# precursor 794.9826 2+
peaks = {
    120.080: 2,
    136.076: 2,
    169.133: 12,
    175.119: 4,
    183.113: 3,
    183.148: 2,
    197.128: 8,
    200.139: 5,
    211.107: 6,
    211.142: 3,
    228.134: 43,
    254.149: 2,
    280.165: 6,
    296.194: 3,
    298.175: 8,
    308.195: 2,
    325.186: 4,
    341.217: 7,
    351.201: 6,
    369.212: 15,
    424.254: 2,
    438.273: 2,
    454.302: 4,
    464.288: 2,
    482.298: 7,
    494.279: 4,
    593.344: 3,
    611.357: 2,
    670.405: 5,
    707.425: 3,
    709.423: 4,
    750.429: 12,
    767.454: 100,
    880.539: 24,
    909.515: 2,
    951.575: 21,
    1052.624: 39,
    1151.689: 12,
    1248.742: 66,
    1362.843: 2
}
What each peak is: y1 +R 175.119, y5 670.405, y6 +P 767.454, y7 +L 880.539, y8 +A 951.575, y9 +T 1052.624, y10 +V 1151.689, y11 +P 1248.742, b2 +IN 228.134, b3 +L 341.217, b4 +P 438.273, b7 +VTA 709.423, y6-NH3 750.429, b2-NH3 211.107, a2 200.139, internal PV-CO 169.133, internal LP-CO 183.148, internal PV 197.128, internal LP 211.142, internal PVT-H2O 280.165, internal PVT 298.175, internal LPP 308.195, internal NLP 325.186, internal PVTA 369.212, internal NLPV 424.254, internal PVTAL 482.298, internal PPLW 494.279, internal PPLWV 593.344
Leading candidate: INLPVTALPPLWVR (0.99)
Modifications: none | Elemental formula: C77H125N19O17 | Monoisotopic mass: 1587.9501 Da | Mass error: +0.4 ppm | Intensity explained: 93% | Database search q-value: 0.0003

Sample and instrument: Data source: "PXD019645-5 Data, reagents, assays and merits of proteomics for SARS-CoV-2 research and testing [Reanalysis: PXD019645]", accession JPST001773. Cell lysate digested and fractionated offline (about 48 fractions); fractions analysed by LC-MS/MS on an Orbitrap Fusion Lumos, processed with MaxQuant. Digestion protease: trypsin. What were the spectra measured on? Orbitrap Fusion Lumos.